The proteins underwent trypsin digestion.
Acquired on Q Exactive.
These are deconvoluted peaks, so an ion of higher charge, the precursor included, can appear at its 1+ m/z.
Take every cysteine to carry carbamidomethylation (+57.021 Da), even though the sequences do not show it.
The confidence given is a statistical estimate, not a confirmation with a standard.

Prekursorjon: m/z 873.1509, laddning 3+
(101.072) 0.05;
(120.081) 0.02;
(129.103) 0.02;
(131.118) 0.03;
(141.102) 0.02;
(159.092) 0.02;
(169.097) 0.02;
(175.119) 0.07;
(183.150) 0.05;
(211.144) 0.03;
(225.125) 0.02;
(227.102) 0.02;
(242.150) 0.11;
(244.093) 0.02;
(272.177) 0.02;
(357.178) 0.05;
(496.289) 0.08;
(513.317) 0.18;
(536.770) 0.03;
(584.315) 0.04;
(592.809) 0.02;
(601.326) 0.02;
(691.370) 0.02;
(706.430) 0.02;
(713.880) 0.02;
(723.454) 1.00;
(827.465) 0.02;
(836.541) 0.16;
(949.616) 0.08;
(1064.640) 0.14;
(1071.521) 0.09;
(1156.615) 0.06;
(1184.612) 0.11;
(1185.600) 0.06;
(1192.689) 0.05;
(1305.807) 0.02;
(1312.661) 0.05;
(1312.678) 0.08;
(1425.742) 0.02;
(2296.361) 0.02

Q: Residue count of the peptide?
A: Number of residues: 23.

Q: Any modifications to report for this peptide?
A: No modifications to list.

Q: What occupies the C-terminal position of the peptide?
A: Arginine, i.e. R.

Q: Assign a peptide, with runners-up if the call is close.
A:
1. LQEGRPEFGGLQLQDLLPLPLQR (confidence 99%)

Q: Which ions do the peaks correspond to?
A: 723.45 is y6 | 513.32 is y4 | 836.54 is y7 | 1064.64 is y9 | 1184.61 is b11 | 242.15 is b2 | 1071.52 is b10 | 949.62 is y8 | 496.29 is y4-NH3 | 175.12 is y1 | 1156.62 is a11 | 101.07 is imm Q | 1192.69 is y10 | 357.18 is internal-LQD | 1312.66 is b12 | 183.15 is internal-LP-CO | 584.32 is b5 | 211.14 is internal-LP | 244.09 is internal-QD | 225.13 is b2-NH3 | 120.08 is imm F | 1305.81 is y11 | 1425.74 is b13 | 592.81 is b11(2+) | 227.10 is internal-PE | 706.43 is y6-NH3

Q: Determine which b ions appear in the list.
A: b2, b5, b10, b11, b12 and b13.